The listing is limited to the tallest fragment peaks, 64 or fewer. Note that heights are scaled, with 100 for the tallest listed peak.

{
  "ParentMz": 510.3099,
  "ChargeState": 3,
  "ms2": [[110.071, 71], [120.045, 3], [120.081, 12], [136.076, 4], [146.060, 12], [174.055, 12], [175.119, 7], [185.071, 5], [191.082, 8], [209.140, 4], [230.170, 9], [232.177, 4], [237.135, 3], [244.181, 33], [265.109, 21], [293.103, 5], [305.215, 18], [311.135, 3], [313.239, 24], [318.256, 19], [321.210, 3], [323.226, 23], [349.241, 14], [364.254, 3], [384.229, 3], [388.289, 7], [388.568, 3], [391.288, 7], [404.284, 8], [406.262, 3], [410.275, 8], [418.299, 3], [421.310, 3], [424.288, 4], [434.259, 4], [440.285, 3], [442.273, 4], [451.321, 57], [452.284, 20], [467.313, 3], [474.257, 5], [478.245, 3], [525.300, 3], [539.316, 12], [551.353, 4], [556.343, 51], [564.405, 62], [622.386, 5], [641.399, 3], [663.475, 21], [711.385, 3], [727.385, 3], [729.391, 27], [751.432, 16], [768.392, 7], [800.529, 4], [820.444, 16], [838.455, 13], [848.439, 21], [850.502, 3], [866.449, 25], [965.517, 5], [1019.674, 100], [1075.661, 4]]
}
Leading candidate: [+304.2071]-FSW[+3.9949]HVIK[+304.2071] (0.90)
Modifications: a TMTpro tag on the N-terminus, oxidation to kynurenine on W3 and a TMTpro tag on K7
Calculated monoisotopic mass: 1527.9059 Da
Share of listed intensity explained: 43%
Species: Mus musculus
Measured neutral mass: 1527.908 Da
Peak labels: y1 (451.321); y2 (564.405); y3 (663.475); y4 (800.529); b1 (452.284); b2 (539.316); b3 (729.391); b4 (866.449); b5 (965.517); b3-H2O (711.385); b4-H2O (848.439); b5-H2O 2+ (474.257); a1 (424.288); a4 (838.455); immonium H (110.071); immonium F (120.081); tag ion (305.215)

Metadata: Biological source: Mus musculus. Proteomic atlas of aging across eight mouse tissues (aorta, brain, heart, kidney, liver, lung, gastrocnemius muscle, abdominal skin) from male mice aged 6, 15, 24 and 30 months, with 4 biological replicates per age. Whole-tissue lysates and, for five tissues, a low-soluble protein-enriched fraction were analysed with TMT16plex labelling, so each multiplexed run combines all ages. Recorded for this sample: strain: C57BL/6J; genotype: wild type; mixed in run: ages 6, 15, 24 and 30 months. The digesting enzyme was trypsin. Mass spectrometer used: Orbitrap Fusion Lumos.